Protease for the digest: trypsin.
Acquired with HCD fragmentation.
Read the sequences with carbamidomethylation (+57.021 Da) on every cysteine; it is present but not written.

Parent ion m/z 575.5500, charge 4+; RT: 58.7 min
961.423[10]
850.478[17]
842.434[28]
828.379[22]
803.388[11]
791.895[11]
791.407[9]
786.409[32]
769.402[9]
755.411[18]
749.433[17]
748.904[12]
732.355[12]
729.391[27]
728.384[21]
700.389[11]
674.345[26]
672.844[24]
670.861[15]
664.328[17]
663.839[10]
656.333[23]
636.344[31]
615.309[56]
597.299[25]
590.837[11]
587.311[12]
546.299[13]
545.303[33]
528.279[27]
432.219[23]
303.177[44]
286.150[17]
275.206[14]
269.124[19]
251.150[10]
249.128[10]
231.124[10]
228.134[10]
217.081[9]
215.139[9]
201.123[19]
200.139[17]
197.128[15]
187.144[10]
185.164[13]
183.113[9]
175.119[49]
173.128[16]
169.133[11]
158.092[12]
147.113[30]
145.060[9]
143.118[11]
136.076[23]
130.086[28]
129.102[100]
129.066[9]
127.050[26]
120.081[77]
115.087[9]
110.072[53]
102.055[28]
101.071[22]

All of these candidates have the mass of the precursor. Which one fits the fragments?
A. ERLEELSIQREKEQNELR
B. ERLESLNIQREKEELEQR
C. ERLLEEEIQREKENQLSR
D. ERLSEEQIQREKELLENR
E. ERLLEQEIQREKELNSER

Option B. Matching the b and y ions to the spectrum gives 3 for A, 14 for B, 2 for C, 3 for D and 2 for E.

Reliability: highly likely, 90%
Identified fragments: y1 (175.119), y2 (303.177), y3 (432.219), y4 (545.303), y5 (674.345), y6 (803.388), y10^2 (672.844), y11^2 (729.391), y12^2 (786.409), b2 (286.150), b4 (528.279), b5 (615.309), b7 (842.434), b12^2 (748.904), y1-NH3 (158.092), y5-H2O (656.333), y10-H2O^2 (663.839), y10-NH3^2 (664.328), b2-NH3 (269.124), b5-H2O (597.299), a1 (102.055), a5 (587.311), internal SL-CO (173.128), internal SL-H2O (183.113), internal LN-CO (200.139), internal SL (201.123), internal ES (217.081), internal LN (228.134), imm(Q) (101.071)